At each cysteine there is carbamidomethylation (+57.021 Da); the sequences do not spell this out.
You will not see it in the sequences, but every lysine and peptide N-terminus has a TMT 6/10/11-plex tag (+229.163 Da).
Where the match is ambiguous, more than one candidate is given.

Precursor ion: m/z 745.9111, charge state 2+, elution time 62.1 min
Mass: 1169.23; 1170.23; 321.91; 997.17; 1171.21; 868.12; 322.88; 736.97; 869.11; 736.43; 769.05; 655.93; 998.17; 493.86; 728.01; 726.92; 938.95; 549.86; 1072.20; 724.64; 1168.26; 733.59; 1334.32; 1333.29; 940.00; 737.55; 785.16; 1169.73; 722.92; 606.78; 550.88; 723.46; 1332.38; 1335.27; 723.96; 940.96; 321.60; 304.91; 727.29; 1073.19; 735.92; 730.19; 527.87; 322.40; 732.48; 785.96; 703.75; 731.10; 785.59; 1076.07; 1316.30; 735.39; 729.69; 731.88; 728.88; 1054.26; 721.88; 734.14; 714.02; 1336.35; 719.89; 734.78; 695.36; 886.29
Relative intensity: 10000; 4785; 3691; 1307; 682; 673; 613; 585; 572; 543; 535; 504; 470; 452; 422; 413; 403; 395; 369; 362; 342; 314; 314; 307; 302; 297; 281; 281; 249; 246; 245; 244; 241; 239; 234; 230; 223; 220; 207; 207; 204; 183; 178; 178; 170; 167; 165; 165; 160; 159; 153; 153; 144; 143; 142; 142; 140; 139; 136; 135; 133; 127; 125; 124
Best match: no peptide assigned
Neutral mass: 1489.808 Da

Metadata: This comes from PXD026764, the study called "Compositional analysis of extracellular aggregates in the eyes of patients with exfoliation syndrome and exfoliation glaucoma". Species: Homo sapiens. Sample details: material: lens capsule; fraction: 21% acetonitrile elution step. Protease used: trypsin. Spectra from Orbitrap Fusion, fragmentation method CID. Fragment tolerance: 0.5 m/z.